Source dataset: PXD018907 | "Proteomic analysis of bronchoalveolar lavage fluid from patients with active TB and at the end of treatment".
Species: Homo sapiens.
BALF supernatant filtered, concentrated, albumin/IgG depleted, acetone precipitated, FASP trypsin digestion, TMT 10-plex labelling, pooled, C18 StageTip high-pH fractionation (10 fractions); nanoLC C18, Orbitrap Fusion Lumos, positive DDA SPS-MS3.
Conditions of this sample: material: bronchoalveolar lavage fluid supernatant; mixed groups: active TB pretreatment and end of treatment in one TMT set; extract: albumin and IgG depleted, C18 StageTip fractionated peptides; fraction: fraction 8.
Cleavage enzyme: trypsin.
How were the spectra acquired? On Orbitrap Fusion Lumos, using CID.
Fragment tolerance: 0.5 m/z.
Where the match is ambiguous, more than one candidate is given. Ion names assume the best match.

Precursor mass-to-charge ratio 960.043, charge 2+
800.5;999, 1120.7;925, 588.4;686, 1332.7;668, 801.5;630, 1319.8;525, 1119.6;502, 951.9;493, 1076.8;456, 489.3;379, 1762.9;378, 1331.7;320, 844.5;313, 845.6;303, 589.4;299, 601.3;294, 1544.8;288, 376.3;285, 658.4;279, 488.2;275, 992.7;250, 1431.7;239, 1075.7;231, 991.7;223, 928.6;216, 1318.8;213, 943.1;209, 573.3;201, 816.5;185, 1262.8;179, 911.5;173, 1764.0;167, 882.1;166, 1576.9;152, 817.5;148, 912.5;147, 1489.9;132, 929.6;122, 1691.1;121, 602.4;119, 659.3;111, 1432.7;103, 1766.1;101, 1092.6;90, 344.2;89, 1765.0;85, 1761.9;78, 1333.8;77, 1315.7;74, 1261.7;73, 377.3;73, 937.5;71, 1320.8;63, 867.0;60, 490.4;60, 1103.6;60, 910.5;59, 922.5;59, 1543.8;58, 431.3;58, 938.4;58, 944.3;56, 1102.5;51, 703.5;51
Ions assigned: 800.5 [y5], 588.4 [y3], 801.5 [y5 iso1], 1119.6 [b8], 951.9 [prec-NH3 2+], 489.3 [y2], 1331.7 [b10], 844.5 [b6], 589.4 [y3 iso1], 601.3 [b4], 376.3 [y1], 658.4 [b5], 488.2 [b3], 1431.7 [y10], 1075.7 [y7], 991.7 [b7], 928.6 [y6], 1318.8 [y9], 573.3 [a4], 816.5 [a6], 911.5 [y6-NH3], 929.6 [y6 iso1], 602.4 [b4 iso1], 659.3 [b5 iso1], 1432.7 [y10 iso1], 344.2 [b1], 1261.7 [y8], 377.3 [y1 iso1], 490.4 [y2 iso1], 910.5 [y6-H2O], 1543.8 [b12], 431.3 [b2], 1102.5 [b8-NH3], 703.5 [y4]
Candidate sequences:
1. [TMT6plex]-NSGIGWFQPDVLK[TMT6plex] [99%]
Modified residues: a TMT 6/10/11-plex tag on the N-terminus and a TMT 6/10/11-plex tag on K13; Molecular formula: C84[13C]8H141N19[15N]2O23; Calculated monoisotopic mass: 1918.0718 Da; Bond coverage: 12 of 12; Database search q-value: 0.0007; Source protein: BPI fold-containing family B member 1 (BPIFB1, Q8TDL5); Protein positions: 411-423; Taxon: Homo sapiens; Measured neutral mass: 1918.071 Da